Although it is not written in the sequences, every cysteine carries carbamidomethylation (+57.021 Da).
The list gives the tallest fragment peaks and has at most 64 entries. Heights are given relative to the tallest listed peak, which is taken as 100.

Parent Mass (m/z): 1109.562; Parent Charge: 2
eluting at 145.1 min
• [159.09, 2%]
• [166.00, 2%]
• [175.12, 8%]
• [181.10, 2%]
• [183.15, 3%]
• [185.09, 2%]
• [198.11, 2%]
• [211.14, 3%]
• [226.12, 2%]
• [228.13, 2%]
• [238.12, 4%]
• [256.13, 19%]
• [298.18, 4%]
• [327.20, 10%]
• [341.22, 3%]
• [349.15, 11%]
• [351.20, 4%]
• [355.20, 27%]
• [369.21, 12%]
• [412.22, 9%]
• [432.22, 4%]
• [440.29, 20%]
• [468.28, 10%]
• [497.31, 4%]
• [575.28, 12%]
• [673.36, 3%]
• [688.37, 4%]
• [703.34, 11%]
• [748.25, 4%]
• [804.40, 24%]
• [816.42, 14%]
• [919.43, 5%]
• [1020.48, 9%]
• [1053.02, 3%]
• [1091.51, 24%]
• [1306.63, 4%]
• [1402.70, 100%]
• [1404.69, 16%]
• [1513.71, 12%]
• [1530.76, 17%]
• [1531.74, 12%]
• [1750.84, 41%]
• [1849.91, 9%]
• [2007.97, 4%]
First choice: IPSAVGYQPTLATDMGGLQE[Methyl]R
Chance of being right: 35%
Marked peaks:
  1402.70 y13
  1750.84 y16
  355.20 int PSAV
  1091.51 y10
  804.40 y7
  440.29 a5
  256.13 int PSA
  1530.76 y14
  816.42 b8
  369.21 b4
  575.28 int PSAVGY
  349.15 int GYQ
  468.28 b5
  1020.48 y9
  1849.91 y17
  412.22 int PSAVG
  175.12 y1
  919.43 y8
  238.12 int PSA-H2O
  2007.97 y19
  351.20 b4-H2O
  688.37 b7
  298.18 b3
  1053.02 y20^2+
  183.15 a2
  673.36 y6
  341.22 a4
  211.14 b2
  228.13 int AVG
  185.09 int PS
  226.12 int QP

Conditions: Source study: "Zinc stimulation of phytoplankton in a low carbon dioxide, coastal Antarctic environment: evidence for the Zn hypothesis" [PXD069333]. Experimental condition: organism: marine phytoplankton community (marine metagenome); material: seawater particulate biomass on GFF filter; setting: coastal Antarctic surface ocean, shipboard incubation; treatment: unamended control. The enzyme used for digestion was trypsin. These spectra were measured on Orbitrap Fusion.